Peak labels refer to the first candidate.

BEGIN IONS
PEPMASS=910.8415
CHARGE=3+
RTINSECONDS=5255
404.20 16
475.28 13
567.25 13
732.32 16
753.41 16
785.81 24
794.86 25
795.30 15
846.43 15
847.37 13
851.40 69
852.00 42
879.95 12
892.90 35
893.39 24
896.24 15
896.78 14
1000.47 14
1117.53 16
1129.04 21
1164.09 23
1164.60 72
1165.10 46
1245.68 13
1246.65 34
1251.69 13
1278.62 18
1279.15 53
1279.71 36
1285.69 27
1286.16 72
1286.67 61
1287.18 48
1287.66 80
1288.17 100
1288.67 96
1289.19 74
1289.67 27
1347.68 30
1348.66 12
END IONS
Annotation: 1288.67 y(11) | 1000.47 y(18)++ | 1129.04 y(20)++ +QE | 1164.60 y(21)++ +A | 404.20 b(1) +[+304.2071]-V | 475.28 b(2) +A | 732.32 b(4) +QE | 1117.53 b(8) | 1279.15 b(21)++
Hits:
1. [+304.2071]-VAQEQGAEVILTAFPRPTLTER, probable, 90%
Modifications: a TMTpro tag on the N-terminus
Theoretical neutral mass: 2729.5037 Da
Mass error: -0.4 ppm
Share of listed intensity explained: 23%
Cleavages seen: 6 of 21
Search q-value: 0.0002
Organism: Streptomyces formicae
Order not fixed by the main ion series: Q3-E4, Q5-E8, V9-L11, T12-E21

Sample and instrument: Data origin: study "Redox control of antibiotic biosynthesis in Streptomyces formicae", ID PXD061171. The sample was sourced from Streptomyces formicae. Sample conditions: material: whole-cell biomass; medium: SFM agar; time: 5 days growth. Protein digestion was performed with trypsin. The spectra come from Orbitrap Eclipse, and fragmentation was by CID. Low-resolution MS/MS; allow 0.5 m/z on fragment masses.